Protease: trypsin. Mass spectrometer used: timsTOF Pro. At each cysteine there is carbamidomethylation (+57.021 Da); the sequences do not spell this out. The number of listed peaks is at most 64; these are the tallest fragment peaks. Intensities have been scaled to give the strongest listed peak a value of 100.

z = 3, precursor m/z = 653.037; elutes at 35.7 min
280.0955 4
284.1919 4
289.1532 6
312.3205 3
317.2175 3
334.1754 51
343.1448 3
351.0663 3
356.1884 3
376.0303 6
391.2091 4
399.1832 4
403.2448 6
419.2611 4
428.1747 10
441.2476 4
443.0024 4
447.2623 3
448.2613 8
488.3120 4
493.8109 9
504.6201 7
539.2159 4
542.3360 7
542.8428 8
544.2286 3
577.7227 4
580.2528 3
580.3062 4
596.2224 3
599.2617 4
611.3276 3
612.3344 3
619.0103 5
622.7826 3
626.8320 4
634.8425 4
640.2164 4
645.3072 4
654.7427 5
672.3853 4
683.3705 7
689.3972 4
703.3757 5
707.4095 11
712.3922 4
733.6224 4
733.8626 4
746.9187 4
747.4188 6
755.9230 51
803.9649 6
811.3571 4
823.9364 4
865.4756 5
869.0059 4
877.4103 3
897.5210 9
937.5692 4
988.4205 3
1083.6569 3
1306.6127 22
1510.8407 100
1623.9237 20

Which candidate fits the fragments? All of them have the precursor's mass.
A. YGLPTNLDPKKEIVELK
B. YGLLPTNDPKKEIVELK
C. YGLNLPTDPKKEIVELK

B.

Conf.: 99%
Fragment ions: y4 (488.3120) | y8++ (493.8109) | y9 +P (1083.6569) | y9++ (542.3360) | y12++ +TND (707.4095) | y13 +P (1510.8407) | y13++ (755.9230) | y14 +L (1623.9237) | y15++ +L (869.0059) | y16++ +G (897.5210) | b3 +YGL (334.1754) | b4 +L (447.2623) | y13-H2O++ (746.9187) | y13-NH3++ (747.4188) | y14-NH3++ (803.9649) | a4 (419.2611) | int. PTND (428.1747) | y9++ isotope (542.8428)